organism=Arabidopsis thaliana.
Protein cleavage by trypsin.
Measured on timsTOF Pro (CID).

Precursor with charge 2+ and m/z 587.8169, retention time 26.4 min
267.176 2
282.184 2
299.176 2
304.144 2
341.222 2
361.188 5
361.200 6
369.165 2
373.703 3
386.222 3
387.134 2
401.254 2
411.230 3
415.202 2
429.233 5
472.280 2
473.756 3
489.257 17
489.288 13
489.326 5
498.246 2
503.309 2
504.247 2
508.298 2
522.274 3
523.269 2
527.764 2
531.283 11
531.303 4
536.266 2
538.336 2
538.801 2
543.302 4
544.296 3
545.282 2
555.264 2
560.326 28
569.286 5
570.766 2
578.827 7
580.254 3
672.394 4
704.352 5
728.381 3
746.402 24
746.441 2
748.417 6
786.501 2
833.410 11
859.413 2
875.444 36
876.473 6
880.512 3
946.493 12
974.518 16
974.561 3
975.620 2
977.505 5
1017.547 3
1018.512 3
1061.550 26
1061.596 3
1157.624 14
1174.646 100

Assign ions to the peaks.
361.188 = y3 +GER, 489.288 = y4 +K, 560.326 = y5 +A, 746.402 = y6 +W, 373.703 = y6^2+, 875.444 = y7 +E, 974.518 = y8 +V, 1061.550 = y9 +S, 531.283 = y9^2+, 429.233 = b4, 543.302 = y5-NH3, 728.381 = y6-H2O, 522.274 = y9-H2O^2+, 282.184 = b3-H2O, 411.230 = b4-H2O, 578.827 = precursor-H2O^2+, 386.222 = int. WAK, 415.202 = int. VEW

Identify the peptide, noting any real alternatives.
LSVEWAKGER
How sure: almost certain, 99%
Competing matches: none found

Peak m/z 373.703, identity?
m/z 373.703 is y6^2+: the last 6 residues (WAKGER), charge 2+.

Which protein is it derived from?
Serine/arginine-rich splicing factor RS31 (RS31, P92964), residues 67 to 76 (other genes whose proteins hold it: 1).

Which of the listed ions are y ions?
y3, y4, y5, y6, y7, y8 and y9.